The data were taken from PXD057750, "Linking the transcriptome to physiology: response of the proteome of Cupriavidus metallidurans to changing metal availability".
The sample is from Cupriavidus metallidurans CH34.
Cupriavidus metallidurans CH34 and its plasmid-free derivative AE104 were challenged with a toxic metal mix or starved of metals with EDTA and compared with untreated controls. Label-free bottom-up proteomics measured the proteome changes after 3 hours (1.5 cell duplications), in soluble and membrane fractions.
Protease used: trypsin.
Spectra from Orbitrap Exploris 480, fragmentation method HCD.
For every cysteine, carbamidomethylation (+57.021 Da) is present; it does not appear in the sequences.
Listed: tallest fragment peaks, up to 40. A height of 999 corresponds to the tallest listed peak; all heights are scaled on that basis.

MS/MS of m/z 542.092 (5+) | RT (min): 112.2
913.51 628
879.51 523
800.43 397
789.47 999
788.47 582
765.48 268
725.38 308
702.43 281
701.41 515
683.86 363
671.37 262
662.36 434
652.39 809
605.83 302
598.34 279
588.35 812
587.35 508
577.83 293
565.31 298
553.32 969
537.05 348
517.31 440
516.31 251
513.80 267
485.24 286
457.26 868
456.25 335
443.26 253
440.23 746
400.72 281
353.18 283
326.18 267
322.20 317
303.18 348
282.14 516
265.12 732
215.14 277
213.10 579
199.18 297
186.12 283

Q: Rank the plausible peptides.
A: KRGDTIELIAENPDFQNIVLHAGR (almost certain)

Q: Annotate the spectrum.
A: y3 (303.18), y4 (440.23), y5 (553.32), y6 (652.39), y7 (765.48), y8 (879.51), y10(2+) (577.83), y12(2+) (683.86), y12(3+) (456.25), b7 (800.43), b7(2+) (400.72), b8 (913.51), b9(2+) (513.80), internal TI (215.14)

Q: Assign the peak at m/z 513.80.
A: The annotation at m/z 513.80 is b9(2+), which stands for the first 9 residues (KRGDTIELI), charge 2+.